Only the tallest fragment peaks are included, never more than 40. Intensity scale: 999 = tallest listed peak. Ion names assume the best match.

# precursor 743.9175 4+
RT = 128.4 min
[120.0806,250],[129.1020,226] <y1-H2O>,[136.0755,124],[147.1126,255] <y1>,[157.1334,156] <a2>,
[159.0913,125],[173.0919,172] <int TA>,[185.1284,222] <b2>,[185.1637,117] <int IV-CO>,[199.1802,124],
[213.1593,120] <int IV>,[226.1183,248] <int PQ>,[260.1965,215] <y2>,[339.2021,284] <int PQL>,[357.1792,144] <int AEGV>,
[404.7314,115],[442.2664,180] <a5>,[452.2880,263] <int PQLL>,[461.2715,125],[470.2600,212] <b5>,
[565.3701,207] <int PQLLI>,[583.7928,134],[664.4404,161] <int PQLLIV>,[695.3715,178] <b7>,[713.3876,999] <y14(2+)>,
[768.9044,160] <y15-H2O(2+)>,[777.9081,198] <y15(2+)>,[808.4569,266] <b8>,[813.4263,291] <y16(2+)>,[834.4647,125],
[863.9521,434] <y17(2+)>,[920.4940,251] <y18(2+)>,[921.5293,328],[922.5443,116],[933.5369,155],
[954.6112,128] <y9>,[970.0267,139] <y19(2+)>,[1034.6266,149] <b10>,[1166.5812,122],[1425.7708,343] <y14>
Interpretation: IAEGVPQLLIVLTAEPSGDDVRGPSVVLK (very strong, 99%)
Modified residues: none
Formula: C133H226N34O42
Precursor error: -6.2 ppm
Intensity explained: 78%
Bond coverage: 13 of 28
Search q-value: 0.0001
Measured neutral mass: 2971.641 Da
Order taken from the database: I1-A2, E3-V5, P6-Q7, P16-D20, V21-V27

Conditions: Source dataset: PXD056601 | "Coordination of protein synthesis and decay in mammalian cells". This sample is of Mus musculus origin. Digestion: trypsin. The fragmentation method was HCD, and the measurements were made on Orbitrap Exploris 480.